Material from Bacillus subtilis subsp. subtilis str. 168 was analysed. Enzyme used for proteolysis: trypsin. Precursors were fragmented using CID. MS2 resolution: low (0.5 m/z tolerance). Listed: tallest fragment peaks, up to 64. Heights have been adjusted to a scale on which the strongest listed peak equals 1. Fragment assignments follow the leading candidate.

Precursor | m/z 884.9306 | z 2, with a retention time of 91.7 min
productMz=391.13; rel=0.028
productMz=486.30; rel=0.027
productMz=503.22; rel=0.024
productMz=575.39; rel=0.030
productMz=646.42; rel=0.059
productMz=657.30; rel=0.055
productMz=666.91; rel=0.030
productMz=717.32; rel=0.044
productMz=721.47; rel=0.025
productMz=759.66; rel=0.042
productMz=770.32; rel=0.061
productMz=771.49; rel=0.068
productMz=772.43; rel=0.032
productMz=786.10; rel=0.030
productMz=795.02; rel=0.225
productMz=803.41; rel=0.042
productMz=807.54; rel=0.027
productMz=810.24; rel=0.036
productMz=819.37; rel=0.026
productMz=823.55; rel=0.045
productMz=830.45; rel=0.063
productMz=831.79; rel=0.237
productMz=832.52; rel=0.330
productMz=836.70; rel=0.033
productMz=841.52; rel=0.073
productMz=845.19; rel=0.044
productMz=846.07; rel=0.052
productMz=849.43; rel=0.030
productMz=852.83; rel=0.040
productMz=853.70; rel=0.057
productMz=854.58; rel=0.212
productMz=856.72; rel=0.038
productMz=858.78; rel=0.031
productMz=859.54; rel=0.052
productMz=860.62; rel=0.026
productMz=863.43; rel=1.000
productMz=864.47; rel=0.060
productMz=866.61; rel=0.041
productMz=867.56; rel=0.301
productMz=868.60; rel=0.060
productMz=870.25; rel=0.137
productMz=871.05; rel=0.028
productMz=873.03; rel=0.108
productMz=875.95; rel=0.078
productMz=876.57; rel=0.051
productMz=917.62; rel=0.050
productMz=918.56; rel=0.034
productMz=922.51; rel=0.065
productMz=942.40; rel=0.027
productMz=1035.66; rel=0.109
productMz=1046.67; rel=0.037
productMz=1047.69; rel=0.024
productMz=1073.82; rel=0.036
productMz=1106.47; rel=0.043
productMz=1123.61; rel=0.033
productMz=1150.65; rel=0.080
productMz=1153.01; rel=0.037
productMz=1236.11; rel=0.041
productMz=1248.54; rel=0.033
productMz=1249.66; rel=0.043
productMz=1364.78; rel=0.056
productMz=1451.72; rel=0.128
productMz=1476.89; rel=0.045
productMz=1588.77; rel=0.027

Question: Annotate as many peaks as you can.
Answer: 391.13 -> y3, 575.39 -> y5, 646.42 -> y6, 922.51 -> y8, 1035.66 -> y9, 1150.65 -> y10, 1249.66 -> y11, 1364.78 -> y12, 1451.72 -> y13, 1588.77 -> y14, 795.02 -> y14 2+, 1123.61 -> b9, 486.30 -> y4-H2O, 875.95 -> prec-H2O 2+

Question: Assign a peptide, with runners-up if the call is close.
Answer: [+43.0058]-HHSDVDIYIAALDEK [90%]

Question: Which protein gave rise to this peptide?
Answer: Uracil phosphoribosyltransferase (upp, P39149), residues 173 to 187.

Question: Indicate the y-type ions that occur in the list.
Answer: y3, y5, y6, y8, y9, y10, y11, y12, y13 and y14.

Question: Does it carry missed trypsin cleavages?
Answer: No site was missed.

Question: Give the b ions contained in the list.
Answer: b9.